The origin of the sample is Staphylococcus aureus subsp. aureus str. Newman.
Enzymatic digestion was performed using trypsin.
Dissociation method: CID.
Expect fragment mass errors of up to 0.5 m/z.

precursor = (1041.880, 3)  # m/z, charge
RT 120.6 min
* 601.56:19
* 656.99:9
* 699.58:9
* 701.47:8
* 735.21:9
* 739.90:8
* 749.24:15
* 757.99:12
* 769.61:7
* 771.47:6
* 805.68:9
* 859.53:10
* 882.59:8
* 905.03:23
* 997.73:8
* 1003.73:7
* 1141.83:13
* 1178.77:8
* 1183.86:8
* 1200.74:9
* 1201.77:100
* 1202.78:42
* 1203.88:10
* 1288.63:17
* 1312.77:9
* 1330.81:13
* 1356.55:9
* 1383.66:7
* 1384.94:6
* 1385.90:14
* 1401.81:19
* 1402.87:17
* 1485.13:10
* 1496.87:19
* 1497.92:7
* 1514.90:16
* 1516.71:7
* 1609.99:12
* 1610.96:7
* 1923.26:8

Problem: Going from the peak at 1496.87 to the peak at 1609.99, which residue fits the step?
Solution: The residue mass of leucine or isoleucine (L/I) is 113.08, which matches the gap of 113.12.

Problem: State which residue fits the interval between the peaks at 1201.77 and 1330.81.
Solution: With a residue mass of 129.04, glutamate (E) matches the gap of 129.04.

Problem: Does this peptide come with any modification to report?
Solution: Yes. Modification(s): a heavy SILAC label on K5 and a heavy SILAC label on K29.

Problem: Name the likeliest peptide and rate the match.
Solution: LLADK[+8.0142]GYLDDVDGLIIAEPTGSGIYYAHK[+8.0142] (prob. 99%)

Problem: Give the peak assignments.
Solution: 859.53 (y7) | 1003.73 (y9) | 1201.77 (y11) | 601.56 (y11++) | 1330.81 (y12) | 1401.81 (y13) | 701.47 (y13++) | 1514.90 (y14) | 757.99 (y14++) | 1288.63 (y24++) | 1356.55 (y25++) | 769.61 (b7) | 882.59 (b8) | 997.73 (b9) | 1496.87 (b14) | 1609.99 (b15) | 1923.26 (b18) | 1485.13 (b28++) | 1312.77 (y12-H2O) | 739.90 (b14-H2O++) | 749.24 (b14++ or y14-H2O++) | 805.68 (b15++ or y15-H2O++) | 1202.78 (y11 M+1) | 1402.87 (y13 M+1) | 1497.92 (b14 M+1)

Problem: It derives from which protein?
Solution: Probable succinyl-diaminopimelate desuccinylase (dapE, Q931I4), residues 148 to 176.

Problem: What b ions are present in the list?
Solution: b7, b8, b9, b14, b15, b18 and b28.